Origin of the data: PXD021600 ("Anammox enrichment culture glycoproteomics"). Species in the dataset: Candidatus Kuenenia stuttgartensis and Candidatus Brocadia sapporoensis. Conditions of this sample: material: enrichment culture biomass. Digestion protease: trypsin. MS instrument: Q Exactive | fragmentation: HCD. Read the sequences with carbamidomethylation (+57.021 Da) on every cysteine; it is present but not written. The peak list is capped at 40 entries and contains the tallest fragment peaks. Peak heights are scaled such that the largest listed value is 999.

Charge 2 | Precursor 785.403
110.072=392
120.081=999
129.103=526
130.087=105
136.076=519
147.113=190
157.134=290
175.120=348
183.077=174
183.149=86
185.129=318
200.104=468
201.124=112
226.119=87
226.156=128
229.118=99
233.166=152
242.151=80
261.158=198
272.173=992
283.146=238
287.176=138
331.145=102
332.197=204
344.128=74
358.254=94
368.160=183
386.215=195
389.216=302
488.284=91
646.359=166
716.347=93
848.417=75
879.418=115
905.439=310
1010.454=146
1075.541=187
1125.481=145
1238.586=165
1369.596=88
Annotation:
147.113 → y1
261.158 → y2
389.216 → y4
488.284 → y5
646.359 → y7
848.417 → y9
905.439 → y10
1075.541 → y12
185.129 → b2
332.197 → b3
129.103 → y1-18
130.087 → y1-17
157.134 → a2
201.124 → int TV
368.160 → int FYG
120.081 → imm. F
136.076 → imm. Y
Ranking: {"ALFYGLGSDGTVGANK": 0.99}
Modified residues: none | Elemental formula: C70H108N18O23 | Calculated monoisotopic mass: 1568.7835 Da | Cleavages seen: 10 of 15 | From protein: Pyruvate:ferredoxin (Flavodoxin) oxidoreductase (nifJ, Q1Q552) | Species: Kuenenia stuttgartiensis | Residues the ladder does not order: A1-L2, G5-L6, S8-D9, G10-T11, G13-A14
Likely interfering peptide: AQMLDM(+15.99)YWQPNR/2 at m/z 784.85, with y1 175.120, b2 200.104, b3 331.145, y3 386.215, y7 1010.454, y8 1125.481